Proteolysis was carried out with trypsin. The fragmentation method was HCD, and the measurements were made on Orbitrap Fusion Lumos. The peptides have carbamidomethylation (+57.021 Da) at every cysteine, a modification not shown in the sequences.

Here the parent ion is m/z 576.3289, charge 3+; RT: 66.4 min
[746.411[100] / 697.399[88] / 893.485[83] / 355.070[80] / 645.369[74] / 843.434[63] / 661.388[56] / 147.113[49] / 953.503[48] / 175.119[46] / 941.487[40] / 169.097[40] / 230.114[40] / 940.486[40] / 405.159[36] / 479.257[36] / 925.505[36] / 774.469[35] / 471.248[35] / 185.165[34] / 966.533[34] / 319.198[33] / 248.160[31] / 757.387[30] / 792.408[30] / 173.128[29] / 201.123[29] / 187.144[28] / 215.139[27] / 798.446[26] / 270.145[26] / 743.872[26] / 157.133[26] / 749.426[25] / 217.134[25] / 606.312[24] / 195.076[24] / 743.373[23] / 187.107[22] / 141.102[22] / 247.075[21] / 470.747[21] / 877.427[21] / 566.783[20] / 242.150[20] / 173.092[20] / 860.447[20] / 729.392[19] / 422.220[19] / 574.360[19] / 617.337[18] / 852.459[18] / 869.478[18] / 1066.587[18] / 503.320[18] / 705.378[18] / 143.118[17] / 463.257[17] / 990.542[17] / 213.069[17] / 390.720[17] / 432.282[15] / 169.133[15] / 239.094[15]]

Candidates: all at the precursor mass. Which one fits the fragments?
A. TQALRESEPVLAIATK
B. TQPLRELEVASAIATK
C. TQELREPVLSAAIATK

C, TQELREPVLSAAIATK. Matched b and y fragment ions: 7 for A, 9 for B and 13 for C.

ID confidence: 99%
Fragment matches: 147.113 -> y1; 248.160 -> y2; 319.198 -> y3; 432.282 -> y4; 503.320 -> y5; 574.360 -> y6; 661.388 -> y7; 774.469 -> y8; 749.426 -> y14^2; 230.114 -> b2; 757.387 -> b6; 953.503 -> b8; 1066.587 -> b9; 729.392 -> a6; 925.505 -> a8